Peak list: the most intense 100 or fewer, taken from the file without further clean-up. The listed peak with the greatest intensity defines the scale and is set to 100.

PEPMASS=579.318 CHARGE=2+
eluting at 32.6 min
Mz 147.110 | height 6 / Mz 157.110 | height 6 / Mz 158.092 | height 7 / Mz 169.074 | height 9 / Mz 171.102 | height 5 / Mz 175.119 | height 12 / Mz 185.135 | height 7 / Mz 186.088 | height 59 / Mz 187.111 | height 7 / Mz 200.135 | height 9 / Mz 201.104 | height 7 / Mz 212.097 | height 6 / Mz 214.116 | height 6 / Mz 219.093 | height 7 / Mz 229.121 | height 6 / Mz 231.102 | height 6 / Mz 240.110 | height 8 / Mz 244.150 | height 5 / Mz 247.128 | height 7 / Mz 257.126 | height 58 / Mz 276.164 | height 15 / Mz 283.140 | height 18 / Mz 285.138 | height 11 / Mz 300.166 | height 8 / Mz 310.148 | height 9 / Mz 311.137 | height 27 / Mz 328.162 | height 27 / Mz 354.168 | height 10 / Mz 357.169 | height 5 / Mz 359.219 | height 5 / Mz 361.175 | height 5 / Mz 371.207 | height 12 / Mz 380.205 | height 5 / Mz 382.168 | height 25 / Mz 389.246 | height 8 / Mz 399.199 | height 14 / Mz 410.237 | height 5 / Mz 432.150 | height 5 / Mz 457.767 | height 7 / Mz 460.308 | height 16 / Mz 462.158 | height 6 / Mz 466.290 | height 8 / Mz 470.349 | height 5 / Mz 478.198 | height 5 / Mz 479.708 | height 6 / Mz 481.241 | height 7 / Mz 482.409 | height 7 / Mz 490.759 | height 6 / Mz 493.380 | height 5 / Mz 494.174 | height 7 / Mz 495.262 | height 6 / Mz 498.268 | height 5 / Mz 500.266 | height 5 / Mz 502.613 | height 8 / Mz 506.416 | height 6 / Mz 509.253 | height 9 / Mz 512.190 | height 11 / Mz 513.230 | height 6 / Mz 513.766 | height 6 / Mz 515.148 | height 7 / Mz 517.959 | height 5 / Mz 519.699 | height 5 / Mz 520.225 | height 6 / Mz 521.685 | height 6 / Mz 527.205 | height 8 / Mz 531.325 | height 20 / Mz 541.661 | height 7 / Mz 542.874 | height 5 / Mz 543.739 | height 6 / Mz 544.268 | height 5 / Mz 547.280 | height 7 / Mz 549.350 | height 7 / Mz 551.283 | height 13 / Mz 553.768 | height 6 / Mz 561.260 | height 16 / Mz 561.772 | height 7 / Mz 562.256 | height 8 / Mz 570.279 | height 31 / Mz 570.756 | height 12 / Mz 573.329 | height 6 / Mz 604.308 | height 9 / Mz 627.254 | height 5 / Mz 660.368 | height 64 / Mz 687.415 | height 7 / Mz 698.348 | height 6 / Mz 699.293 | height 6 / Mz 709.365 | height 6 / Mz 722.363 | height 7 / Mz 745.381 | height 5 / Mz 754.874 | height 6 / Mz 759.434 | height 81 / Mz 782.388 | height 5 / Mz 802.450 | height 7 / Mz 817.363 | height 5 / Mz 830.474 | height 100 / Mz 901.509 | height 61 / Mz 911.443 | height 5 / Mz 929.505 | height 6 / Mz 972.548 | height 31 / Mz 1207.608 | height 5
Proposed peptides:
1. ANAAAVEAAITR (confidence 99%)
Elemental formula: C48H84N16O17; Bonds covered: 9 of 11; Neutral mass: 1156.621 Da
Matched peaks:
* 158.09 = a2
* 175.12 = y1
* 186.09 = b2
* 257.13 = b3
* 276.16 = y2
* 300.17 = a4
* 310.15 = b4-H2O
* 311.14 = b4-NH3
* 328.16 = b4
* 371.21 = a5
* 399.20 = b5
* 481.24 = b6-NH3
* 498.27 = b6
* 531.33 = y5
* 660.37 = y6
* 698.35 = b8
* 759.43 = y7
* 830.47 = y8
* 901.51 = y9
* 972.55 = y10

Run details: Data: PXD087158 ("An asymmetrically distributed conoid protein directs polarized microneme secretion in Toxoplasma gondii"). Sample: Toxoplasma gondii ME49. Recorded for this sample: extract: streptavidin enrichment of biotinylated proteins, in-gel tryptic digest. The proteins were cleaved with trypsin.